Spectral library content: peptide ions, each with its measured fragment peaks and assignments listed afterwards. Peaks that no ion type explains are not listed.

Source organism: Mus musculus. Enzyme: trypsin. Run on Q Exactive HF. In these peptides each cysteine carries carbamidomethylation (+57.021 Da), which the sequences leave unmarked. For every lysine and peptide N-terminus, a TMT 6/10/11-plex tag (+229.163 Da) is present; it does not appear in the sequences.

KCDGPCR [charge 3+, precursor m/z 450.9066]
489.225 (96) y4
472.198 (13) y4-17
460.258 (44) b4^2+
431.747 (69) b3^2+
374.233 (8) b2^2+
230.171 (100) cleaved tag
175.119 (81) y1
158.093 (22) y1-17
133.043 (9) immonium C(cam)
112.087 (23) immonium R-17
Assignment confidence: 0.98

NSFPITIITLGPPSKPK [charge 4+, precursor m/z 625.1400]
1014.675 (14) y5
1002.584 (11) b7
984.574 (6) b7-18
889.499 (38) b6
871.489 (40) b6-18
788.452 (29) b5
760.452 (7) a5
691.943 (16) y9^2+
675.368 (7) b4
641.419 (13) y8^2+
639.404 (6) PPSK internal
584.877 (68) y7^2+
578.315 (100) b3
560.304 (8) b3-18
556.366 (72) y6^2+
550.320 (15) a3
507.840 (36) y5^2+
473.329 (52) y2
459.314 (7) y4^2+
431.246 (32) b2
376.276 (14) y1
344.213 (8) b1
312.192 (6) PIT internal
294.181 (28) PIT-18 internal
230.170 (40) cleaved tag
215.139 (19) IT internal
197.129 (8) IT-18 internal
187.144 (24) IT-28 internal
155.082 (9) GP internal
120.081 (16) immonium F
Assignment confidence: 0.99